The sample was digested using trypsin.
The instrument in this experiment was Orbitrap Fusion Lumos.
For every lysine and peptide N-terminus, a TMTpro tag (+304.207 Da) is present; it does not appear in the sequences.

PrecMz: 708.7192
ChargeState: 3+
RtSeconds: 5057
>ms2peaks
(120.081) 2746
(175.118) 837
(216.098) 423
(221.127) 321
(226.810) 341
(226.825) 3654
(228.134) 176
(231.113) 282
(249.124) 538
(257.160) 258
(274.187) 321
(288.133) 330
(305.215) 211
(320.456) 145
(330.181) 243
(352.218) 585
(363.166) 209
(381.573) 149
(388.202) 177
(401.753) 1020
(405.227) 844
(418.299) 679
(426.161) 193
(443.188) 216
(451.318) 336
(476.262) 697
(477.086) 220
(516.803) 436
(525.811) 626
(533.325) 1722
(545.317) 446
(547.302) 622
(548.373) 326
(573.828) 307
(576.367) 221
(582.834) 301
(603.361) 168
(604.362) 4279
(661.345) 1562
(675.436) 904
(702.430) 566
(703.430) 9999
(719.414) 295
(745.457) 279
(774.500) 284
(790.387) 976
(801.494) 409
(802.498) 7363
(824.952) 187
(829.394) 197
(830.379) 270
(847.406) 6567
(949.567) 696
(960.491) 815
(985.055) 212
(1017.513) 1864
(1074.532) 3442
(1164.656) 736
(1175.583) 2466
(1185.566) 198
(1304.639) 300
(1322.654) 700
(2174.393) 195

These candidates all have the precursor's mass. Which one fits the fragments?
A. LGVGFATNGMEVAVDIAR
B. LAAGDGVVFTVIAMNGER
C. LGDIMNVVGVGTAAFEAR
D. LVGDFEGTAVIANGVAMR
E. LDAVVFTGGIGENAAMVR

LDAVVFTGGIGENAAMVR, candidate E.

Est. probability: 0.99
Ion assignments:
703.430	b4
802.498	b5
847.406	y8
604.362	b3
1074.532	y11
120.081	F immonium
1175.583	y12
1017.513	y10
533.325	b2
661.345	y6
790.387	y7
675.436	a4
405.227	y3
175.118	y1
960.491	y9
1164.656	b9
1322.654	y13
476.262	y4
949.567	b6
418.299	b1
547.302	y5
249.124	internal FT
216.098	internal TGG
221.127	internal FT-CO
274.187	y2
1304.639	y13-H2O
774.500	a5
231.113	internal FT-H2O
830.379	y8-NH3
257.160	y2-NH3
576.367	a3
305.215	intact tag
363.166	internal FTGG
829.394	y8-H2O
388.202	y3-NH3
228.134	internal GGI